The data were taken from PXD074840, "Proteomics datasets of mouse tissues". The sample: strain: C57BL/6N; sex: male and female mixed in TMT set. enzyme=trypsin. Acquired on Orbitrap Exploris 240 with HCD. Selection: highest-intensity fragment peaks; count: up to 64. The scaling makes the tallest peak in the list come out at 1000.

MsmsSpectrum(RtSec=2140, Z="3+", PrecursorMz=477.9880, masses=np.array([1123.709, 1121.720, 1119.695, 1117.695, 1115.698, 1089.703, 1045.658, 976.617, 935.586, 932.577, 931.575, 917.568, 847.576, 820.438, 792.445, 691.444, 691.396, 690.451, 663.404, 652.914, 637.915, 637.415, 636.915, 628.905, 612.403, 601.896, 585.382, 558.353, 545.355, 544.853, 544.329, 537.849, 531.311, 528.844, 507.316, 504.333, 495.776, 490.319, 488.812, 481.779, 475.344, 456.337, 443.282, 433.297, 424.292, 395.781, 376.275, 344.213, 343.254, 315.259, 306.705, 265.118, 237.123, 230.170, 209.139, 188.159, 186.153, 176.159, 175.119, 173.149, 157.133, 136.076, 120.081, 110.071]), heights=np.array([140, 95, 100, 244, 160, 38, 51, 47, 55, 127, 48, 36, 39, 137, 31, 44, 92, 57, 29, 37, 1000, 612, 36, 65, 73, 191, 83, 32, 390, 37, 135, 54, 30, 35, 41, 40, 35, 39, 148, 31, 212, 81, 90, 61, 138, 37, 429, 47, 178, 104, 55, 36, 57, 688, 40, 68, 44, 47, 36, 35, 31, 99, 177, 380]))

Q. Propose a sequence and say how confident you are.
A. (tmt)-ILEGGK(tmt)K(tmt) (0.98)

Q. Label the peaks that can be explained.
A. {"y1": 376.275, "y3^2+": 395.781, "y4": 847.576, "y4^2+": 424.292, "y5": 976.617, "y5^2+": 488.812, "y6": 1089.703, "y6^2+": 545.355, "b1": 343.254, "b2": 456.337, "b3": 585.382, "b6^2+": 528.844, "a1": 315.259, "whole tag": 230.170}